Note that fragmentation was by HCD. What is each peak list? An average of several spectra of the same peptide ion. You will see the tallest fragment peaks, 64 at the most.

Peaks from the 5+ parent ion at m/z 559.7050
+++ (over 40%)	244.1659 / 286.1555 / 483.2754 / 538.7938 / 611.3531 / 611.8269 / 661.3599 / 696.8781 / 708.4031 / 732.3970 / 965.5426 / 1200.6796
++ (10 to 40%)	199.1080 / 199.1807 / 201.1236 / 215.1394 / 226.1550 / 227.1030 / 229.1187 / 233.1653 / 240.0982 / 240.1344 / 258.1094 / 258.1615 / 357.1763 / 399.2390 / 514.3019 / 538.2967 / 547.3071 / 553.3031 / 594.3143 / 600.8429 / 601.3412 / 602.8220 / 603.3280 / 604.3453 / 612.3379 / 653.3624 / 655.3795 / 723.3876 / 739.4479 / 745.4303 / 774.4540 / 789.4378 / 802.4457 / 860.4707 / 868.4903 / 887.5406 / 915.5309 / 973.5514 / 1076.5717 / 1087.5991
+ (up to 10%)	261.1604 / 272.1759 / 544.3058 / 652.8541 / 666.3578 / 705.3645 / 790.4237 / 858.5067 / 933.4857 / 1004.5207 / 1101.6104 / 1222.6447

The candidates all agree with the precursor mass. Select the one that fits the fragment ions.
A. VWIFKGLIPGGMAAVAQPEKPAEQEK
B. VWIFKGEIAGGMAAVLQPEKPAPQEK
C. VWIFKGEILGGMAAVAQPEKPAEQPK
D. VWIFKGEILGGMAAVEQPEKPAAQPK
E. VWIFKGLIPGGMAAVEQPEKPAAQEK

Option D. The number of matched b and y ions is 2 for A, 5 for B, 13 for C, 20 for D and 3 for E.

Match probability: 0.99
Peak annotations: internal PE-CO 199.1080, internal VE-CO 201.1236, y2-H2O 226.1550, internal PE 227.1030, internal VE 229.1187, internal IF-CO 233.1653, internal EQ-H2O 240.0982, internal PAA 240.1344, y2 244.1659, internal EQ 258.1094, a2 258.1615, internal IF 261.1604, b2 286.1555, internal VEQ 357.1763, b3 399.2390, y9++ 483.2754, y5 514.3019, y10-H2O++ 538.2967, y10-NH3++ 538.7938, y10++ 547.3071, b11++ 600.8429, b11++ isotope 601.3412, y11-H2O++ 602.8220, y11-H2O++ isotope 603.3280, y6 611.3531, y11++ 611.8269, y11++ isotope 612.3379, y12++ 661.3599, b12++ 666.3578, y13++ 696.8781, y14-H2O++ 723.3876, y14++ 732.3970, y7 739.4479, b7 860.4707, y8 868.4903, y9 965.5426, b8 973.5514, y10-NH3 1076.5717, b11 1200.6796, y11 1222.6447